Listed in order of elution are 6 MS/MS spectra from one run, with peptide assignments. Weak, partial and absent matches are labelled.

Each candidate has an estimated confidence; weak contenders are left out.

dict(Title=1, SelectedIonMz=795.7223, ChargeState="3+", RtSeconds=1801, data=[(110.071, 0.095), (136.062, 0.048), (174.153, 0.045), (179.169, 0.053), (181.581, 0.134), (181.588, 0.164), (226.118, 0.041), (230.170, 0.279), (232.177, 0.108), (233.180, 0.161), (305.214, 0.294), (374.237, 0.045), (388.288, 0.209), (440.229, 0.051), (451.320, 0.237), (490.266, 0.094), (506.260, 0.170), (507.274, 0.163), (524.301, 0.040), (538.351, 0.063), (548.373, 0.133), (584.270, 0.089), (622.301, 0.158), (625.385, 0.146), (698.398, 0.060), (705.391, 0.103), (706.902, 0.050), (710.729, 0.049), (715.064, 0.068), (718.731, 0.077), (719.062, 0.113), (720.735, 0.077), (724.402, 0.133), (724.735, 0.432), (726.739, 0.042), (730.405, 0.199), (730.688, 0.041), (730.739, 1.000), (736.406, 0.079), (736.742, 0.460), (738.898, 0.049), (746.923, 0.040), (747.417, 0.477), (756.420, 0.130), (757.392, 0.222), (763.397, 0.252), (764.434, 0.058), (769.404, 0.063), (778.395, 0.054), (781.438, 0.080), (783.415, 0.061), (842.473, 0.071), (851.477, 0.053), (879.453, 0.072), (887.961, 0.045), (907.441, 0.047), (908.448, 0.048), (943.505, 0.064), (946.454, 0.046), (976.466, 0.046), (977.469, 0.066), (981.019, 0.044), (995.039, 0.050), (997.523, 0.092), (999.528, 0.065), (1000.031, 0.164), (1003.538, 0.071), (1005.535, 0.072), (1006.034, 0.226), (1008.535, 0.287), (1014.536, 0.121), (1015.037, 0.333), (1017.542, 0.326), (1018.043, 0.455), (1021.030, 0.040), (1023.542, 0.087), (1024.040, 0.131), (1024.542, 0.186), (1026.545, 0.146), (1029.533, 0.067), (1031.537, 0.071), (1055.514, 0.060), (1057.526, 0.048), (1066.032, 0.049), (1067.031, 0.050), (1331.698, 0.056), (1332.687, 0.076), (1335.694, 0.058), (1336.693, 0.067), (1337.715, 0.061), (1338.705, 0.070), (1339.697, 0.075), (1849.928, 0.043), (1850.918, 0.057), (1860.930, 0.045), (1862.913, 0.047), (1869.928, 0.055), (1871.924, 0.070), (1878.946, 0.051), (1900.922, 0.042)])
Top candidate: [+304.2071]-SDDRES[+79.9663]K[+304.2071]SS[+79.9663]SSK[+304.2071]
Confidence in the match: low
Alternatives: [+304.2071]-SDDRES[+79.9663]K[+304.2071]S[+79.9663]SSSK[+304.2071] (very low)
The peaks do not settle the modification site.
Taxon: Plasmodium falciparum
Interpreted peaks, taking the likeliest candidate:
- 305.21: whole tag
- 451.32: y1
- 507.27: b2
- 538.35: y2
- 622.30: b3
- 625.39: y3
- 778.40: b4
- 781.44: y5-H3PO4
- 879.45: a5
- 907.44: b5
- 908.45: b5 13C
- 976.47: b6-H3PO4

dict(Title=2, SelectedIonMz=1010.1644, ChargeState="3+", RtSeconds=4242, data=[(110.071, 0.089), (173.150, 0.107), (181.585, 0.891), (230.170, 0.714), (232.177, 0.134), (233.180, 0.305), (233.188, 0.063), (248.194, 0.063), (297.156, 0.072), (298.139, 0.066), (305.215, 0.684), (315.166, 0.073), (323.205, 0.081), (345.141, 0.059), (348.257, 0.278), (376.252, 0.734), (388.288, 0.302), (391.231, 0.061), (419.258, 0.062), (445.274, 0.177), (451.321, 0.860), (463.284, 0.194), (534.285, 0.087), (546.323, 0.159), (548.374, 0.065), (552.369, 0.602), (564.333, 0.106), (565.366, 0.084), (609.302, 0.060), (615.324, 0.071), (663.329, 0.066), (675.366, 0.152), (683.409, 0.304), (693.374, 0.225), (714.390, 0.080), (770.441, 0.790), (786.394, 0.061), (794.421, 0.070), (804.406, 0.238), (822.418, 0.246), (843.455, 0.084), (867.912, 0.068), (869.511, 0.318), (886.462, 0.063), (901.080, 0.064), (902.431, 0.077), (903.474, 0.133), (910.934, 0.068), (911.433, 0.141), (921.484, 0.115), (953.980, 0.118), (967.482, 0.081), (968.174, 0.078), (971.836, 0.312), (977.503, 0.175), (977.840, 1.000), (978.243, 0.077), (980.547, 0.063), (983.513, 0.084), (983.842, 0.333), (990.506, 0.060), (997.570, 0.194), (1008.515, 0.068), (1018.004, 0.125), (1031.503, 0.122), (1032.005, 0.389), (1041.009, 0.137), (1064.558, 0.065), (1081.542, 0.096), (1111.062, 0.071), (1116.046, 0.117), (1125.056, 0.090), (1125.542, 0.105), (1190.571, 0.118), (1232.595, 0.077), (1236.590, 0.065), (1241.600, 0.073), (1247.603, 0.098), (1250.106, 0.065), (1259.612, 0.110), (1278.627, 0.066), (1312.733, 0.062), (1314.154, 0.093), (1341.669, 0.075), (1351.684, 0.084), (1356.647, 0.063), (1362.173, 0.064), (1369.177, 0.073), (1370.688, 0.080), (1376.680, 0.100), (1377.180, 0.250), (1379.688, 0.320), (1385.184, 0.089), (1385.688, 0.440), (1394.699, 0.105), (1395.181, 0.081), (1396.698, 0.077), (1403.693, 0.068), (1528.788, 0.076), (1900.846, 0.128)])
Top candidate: [+304.2071]-ASTEEVSQERSENS[+79.9663]IQVSMTK[+304.2071]
Confidence in the match: very low
Alternatives: [+304.2071]-ASTEEVS[+79.9663]QERSENSIQVSMTK[+304.2071] (very low); [+304.2071]-ASTEEVSQERS[+79.9663]ENSIQVSMTK[+304.2071] (very low)
The peaks do not settle the modification site.
Taxon: Plasmodium falciparum
Interpreted peaks, taking the likeliest candidate:
- 297.16: internal VSQ-H2O
- 305.22: whole tag
- 315.17: internal VSQ
- 345.14: internal SQE
- 348.26: a1
- 376.25: b1
- 445.27: b2-H2O
- 451.32: y1
- 463.28: b2
- 546.32: b3-H2O
- 552.37: y2
- 564.33: b3
- 675.37: b4-H2O
- 683.41: y3
- 693.37: b4
- 770.44: y4
- 794.42: a5
- 804.41: b5-H2O
- 822.42: b5
- 867.91: b13-NH3 2+
- 869.51: y5
- 903.47: b6-H2O
- 910.93: b14-H3PO4 2+
- 911.43: b14-H3PO4 2+ 13C
- 921.48: b6
- 967.48: b15-H3PO4 2+
- 977.50: p-H3PO4 3+
- 980.55: y6-NH3
- 990.51: b7-H2O
- 997.57: y6
- 1008.52: b7
- 1031.50: b16-H3PO4 2+
- 1247.60: b9-H2O

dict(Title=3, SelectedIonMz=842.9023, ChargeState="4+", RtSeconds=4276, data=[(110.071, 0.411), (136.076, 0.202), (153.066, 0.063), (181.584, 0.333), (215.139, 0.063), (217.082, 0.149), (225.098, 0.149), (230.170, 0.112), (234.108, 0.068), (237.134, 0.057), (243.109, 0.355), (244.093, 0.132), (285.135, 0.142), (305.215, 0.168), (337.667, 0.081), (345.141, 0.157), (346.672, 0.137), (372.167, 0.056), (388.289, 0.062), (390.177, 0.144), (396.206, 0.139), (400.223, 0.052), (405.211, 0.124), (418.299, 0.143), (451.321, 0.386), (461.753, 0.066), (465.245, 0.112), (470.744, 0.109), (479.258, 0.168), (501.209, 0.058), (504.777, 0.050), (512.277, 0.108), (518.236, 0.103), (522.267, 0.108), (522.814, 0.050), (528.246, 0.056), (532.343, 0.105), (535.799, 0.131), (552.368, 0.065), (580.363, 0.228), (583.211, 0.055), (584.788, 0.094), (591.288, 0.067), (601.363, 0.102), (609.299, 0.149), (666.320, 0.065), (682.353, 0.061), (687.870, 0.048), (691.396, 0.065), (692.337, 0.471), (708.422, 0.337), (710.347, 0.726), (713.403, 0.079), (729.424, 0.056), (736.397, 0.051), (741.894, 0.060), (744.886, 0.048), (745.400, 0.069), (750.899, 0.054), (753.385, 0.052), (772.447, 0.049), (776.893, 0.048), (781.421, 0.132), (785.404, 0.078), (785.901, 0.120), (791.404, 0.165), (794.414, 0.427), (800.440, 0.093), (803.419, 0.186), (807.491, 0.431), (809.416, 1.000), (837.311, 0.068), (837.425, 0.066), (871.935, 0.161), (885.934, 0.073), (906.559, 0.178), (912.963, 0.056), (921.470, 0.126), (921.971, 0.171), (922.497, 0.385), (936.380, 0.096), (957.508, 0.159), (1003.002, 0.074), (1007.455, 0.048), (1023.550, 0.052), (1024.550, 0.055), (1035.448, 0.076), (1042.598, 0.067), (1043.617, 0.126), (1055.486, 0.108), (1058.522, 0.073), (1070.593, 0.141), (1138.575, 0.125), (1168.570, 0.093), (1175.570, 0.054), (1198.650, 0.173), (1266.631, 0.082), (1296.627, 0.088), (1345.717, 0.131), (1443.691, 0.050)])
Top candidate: [+304.2071]-C[+57.0215]GSTVITDQYVS[+79.9663]GQDNSEHVVQEK[+304.2071]
Confidence in the match: high
Alternatives: none
Precursor mass error: -2.6 ppm
Intensity explained: 53%
Taxon: Plasmodium falciparum
Residues whose order the peaks leave open: Y10-S12, G13-Q14, D15-E18
Interpreted peaks:
- 110.07: imm. H
- 136.08: imm. Y
- 215.14: internal IT
- 217.08: internal TD
- 237.13: internal HV
- 244.09: internal DQ
- 305.22: whole tag
- 345.14: internal TDQ
- 451.32: y1
- 465.25: b1
- 522.27: b2
- 580.36: y2
- 591.29: b3-H2O
- 609.30: b3
- 682.35: a4
- 691.40: y3-NH3
- 692.34: b4-H2O
- 708.42: y3
- 710.35: b4
- 744.89: y10 2+
- 781.42: a5
- 791.40: b5-H2O
- 807.49: y4
- 809.42: b5
- 837.43: y12 2+
- 871.94: y13-H3PO4 2+
- 906.56: y5
- 921.47: y14-H3PO4 2+
- 921.97: y14-H3PO4 2+ 13C
- 922.50: b6
- 1003.00: y15-H3PO4 2+
- 1023.55: b7
- 1024.55: b7 13C
- 1043.62: y6
- 1138.58: b8
- 1266.63: b9
- 1443.69: y23-H2O 2+

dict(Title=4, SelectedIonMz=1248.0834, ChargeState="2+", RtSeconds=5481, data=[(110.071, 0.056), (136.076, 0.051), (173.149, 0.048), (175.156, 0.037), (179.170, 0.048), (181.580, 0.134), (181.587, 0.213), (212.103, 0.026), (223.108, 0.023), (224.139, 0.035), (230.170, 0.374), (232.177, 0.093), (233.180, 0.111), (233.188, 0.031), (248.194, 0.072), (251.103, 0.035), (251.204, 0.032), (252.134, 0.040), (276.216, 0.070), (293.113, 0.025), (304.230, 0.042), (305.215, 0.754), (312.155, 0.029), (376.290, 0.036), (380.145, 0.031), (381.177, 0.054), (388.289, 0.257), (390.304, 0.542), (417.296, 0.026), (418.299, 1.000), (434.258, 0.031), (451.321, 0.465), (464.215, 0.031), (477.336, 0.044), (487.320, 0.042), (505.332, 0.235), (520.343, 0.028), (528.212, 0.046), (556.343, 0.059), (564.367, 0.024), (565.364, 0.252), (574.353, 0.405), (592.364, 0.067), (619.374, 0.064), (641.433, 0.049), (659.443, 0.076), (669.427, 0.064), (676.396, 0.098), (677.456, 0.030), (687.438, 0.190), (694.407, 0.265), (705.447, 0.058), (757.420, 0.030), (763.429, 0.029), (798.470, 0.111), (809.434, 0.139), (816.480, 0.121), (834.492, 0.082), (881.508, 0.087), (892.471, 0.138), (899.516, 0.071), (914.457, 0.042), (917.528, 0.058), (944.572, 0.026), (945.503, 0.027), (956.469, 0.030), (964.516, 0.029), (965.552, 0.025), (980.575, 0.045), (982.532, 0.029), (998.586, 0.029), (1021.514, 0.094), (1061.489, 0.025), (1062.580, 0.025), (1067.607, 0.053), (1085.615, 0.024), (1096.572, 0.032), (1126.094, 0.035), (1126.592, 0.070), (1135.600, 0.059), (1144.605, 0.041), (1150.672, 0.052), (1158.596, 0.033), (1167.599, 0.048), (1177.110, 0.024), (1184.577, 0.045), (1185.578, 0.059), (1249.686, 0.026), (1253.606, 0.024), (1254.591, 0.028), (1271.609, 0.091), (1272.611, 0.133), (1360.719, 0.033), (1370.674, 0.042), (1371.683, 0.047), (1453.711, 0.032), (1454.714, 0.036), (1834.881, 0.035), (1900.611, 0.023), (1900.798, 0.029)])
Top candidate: [+304.2071]-ISS[+79.9663]IEM[+15.9949]VSYEM[+15.9949]DENK[+304.2071]
Confidence in the match: medium
Alternatives: [+304.2071]-ISSIEM[+15.9949]VS[+79.9663]YEM[+15.9949]DENK[+304.2071] (very low)
The peaks do not settle the modification site.
Taxon: Plasmodium falciparum
Interpreted peaks, taking the likeliest candidate:
- 136.08: imm. Y
- 223.11: internal SY-CO
- 251.10: internal SY
- 293.11: internal YE
- 305.22: whole tag
- 380.15: internal SYE
- 390.30: a1
- 418.30: b1
- 451.32: y1
- 477.34: a2
- 487.32: b2-H2O
- 505.33: b2
- 565.36: y2
- 574.35: b3-H3PO4
- 676.40: y3-H2O
- 687.44: b4-H3PO4
- 694.41: y3
- 809.43: y4
- 816.48: b5-H3PO4
- 892.47: y5-CH4SO
- 914.46: b5
- 956.47: y5
- 1021.51: y6-CH4SO
- 1061.49: b6
- 1062.58: b7-H3PO4
- 1184.58: y7-CH4SO
- 1185.58: y7-CH4SO 13C
- 1271.61: y8-CH4SO
- 1272.61: y8-CH4SO 13C
- 1370.67: y9-CH4SO
- 1371.68: y9-CH4SO 13C

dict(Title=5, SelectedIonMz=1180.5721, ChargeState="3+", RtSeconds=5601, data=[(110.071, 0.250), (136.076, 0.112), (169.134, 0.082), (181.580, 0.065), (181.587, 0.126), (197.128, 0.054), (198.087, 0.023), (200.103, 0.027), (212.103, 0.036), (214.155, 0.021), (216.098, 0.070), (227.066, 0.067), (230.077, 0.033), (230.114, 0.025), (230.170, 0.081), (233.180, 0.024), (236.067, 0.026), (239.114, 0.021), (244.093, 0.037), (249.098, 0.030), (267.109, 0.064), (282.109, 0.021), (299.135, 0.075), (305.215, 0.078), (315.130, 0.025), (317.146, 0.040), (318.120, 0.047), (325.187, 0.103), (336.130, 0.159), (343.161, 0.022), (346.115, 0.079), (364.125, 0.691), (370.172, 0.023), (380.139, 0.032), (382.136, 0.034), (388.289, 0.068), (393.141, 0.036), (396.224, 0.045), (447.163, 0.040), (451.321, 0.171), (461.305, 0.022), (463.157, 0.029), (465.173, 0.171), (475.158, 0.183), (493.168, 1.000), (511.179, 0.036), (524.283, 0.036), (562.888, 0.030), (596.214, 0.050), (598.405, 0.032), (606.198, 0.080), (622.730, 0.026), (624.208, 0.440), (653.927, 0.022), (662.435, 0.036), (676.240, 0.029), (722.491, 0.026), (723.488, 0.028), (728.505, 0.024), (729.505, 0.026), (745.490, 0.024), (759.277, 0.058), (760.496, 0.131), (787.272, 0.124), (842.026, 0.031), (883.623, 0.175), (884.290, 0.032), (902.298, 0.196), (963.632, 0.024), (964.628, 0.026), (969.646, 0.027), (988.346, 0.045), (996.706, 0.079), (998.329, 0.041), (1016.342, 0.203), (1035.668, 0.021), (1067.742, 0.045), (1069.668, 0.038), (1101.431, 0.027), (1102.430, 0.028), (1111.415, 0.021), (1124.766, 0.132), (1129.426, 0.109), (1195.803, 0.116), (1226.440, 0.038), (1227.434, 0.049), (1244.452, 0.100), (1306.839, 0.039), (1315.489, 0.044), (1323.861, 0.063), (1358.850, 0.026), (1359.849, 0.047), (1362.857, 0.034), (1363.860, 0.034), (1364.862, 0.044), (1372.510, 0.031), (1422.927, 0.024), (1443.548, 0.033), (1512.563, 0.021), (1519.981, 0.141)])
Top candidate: [+42.0106]-S[+79.9663]DHEMYDNIDAGASQTYPVQAGAIK[+304.2071]K[+304.2071]
Confidence in the match: high
Alternatives: none
Precursor mass error: +0.2 ppm
Intensity explained: 72%
Taxon: Plasmodium falciparum
Residues whose order the peaks leave open: S1-T16
Interpreted peaks:
- 110.07: imm. H
- 136.08: imm. Y
- 169.13: internal PV-CO
- 197.13: internal PV
- 198.09: internal SQ-H2O
- 200.10: internal QA
- 212.10: internal QT-H2O
- 216.10: internal SQ
- 227.07: b2-H3PO4
- 230.08: internal DN
- 230.11: internal QT
- 239.11: internal HE-CO
- 244.09: internal DAG
- 249.10: internal HE-H2O
- 267.11: internal HE
- 299.14: internal SQT-H2O
- 305.22: whole tag
- 315.13: internal DAGA
- 317.15: internal SQT
- 325.19: internal PVQ
- 343.16: internal DNI
- 364.13: b3-H3PO4
- 382.14: internal DHE
- 393.14: internal YDN
- 396.22: internal PVQA
- 451.32: y1
- 493.17: b4-H3PO4
- 524.28: internal PVQAGA
- 562.89: y5 2+
- 598.41: y6 2+
- 622.73: b10-H3PO4 2+
- 624.21: b5-H3PO4
- 653.93: y7-NH3 2+
- 662.44: y7 2+
- 760.50: y9 2+
- 787.27: b6-H3PO4
- 842.03: y10 2+
- 883.62: y2
- 902.30: b7-H3PO4
- 996.71: y3
- 1016.34: b8-H3PO4
- 1067.74: y4
- 1124.77: y5
- 1129.43: b9-H3PO4
- 1195.80: y6
- 1244.45: b10-H3PO4
- 1306.84: y7-NH3
- 1315.49: b11-H3PO4
- 1323.86: y7
- 1372.51: b12-H3PO4
- 1422.93: y8
- 1443.55: b13-H3PO4
- 1519.98: y9

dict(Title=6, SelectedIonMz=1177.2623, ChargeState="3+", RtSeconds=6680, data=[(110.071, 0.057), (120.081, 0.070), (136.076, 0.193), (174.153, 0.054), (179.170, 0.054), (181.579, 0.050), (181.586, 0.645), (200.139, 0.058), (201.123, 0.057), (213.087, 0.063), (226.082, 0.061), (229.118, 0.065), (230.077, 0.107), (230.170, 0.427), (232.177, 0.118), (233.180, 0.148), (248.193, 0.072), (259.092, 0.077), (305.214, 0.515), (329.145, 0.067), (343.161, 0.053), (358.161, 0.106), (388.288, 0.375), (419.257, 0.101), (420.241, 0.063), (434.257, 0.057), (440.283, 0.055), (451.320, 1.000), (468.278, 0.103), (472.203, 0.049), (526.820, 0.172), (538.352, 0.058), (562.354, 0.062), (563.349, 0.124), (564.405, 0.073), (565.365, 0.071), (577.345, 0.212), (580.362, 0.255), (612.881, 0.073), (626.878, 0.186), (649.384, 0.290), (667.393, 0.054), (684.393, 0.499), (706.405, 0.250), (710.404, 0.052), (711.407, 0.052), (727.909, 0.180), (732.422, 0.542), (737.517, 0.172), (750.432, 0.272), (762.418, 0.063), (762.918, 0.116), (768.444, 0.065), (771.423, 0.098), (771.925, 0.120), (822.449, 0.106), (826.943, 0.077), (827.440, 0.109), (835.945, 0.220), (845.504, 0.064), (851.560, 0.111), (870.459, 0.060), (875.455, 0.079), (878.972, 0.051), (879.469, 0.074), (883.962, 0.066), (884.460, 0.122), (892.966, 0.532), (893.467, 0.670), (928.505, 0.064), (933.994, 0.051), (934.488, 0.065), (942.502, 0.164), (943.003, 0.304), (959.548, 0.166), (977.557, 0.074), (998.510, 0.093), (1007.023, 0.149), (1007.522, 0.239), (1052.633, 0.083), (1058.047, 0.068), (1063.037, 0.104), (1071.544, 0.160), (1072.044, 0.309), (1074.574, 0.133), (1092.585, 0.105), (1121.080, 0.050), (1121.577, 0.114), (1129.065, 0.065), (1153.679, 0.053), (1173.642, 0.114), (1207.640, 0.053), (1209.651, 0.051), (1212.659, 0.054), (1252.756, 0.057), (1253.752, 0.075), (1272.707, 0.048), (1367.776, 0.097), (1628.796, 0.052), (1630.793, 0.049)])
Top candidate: [+304.2071]-K[+304.2071]NSNTVDSSENVEEVVDNLT[+79.9663]SEK[+304.2071]
Confidence in the match: low
Alternatives: [+304.2071]-K[+304.2071]NSNTVDSSENVEEVVDNLTS[+79.9663]EK[+304.2071] (low)
The peaks do not settle the modification site.
Taxon: Plasmodium falciparum
Interpreted peaks, taking the likeliest candidate:
- 201.12: internal TV
- 229.12: internal VE
- 230.08: internal DN
- 259.09: internal EE
- 305.21: whole tag
- 329.15: internal VDN
- 343.16: internal ENV
- 358.16: internal VEE
- 451.32: y1
- 472.20: internal ENVE
- 526.82: b4 2+
- 562.35: y2-H2O
- 577.35: b5 2+
- 580.36: y2
- 626.88: b6 2+
- 649.38: y3-H2O
- 667.39: y3
- 684.39: b7 2+
- 727.91: b8 2+
- 737.52: b1
- 750.43: y4-H3PO4
- 762.42: b9-H2O 2+
- 762.92: b9-NH3 2+
- 771.42: b9 2+
- 771.93: b9 2+ 13C
- 826.94: b10-H2O 2+
- 827.44: b10-NH3 2+
- 835.95: b10 2+
- 851.56: b2
- 883.96: b11-H2O 2+
- 884.46: b11-NH3 2+
- 892.97: b11 2+
- 893.47: b11 2+ 13C
- 933.99: b12-NH3 2+
- 934.49: b12-NH3 2+ 13C
- 942.50: b12 2+
- 943.00: b12 2+ 13C
- 977.56: y6-H3PO4
- 998.51: b13-NH3 2+
- 1007.02: b13 2+
- 1007.52: b13 2+ 13C
- 1052.63: b4
- 1063.04: b14-NH3 2+
- 1071.54: b14 2+
- 1072.04: b14 2+ 13C
- 1092.59: y7-H3PO4
- 1121.08: b15 2+
- 1121.58: b15 2+ 13C
- 1153.68: b5
- 1252.76: b6
- 1253.75: b6 13C
- 1367.78: b7

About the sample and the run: Sample from Plasmodium falciparum 3D7. Recorded for this sample: strain: 3D7; material: schizonts; treatment: compound 2 for 2 h then washout for 15 min; extract: phosphopeptides (SMOAC TiO2 and Fe-NTA), high pH reversed-phase fraction; tmt mix: PKG-GFP control, pkg T695A and pkg T695E lines (rapamycin treated), 3 biological x 2 technical replicates; fraction: 4. Enzyme: trypsin. MS2 spectra: HCD, acquired on Orbitrap Eclipse.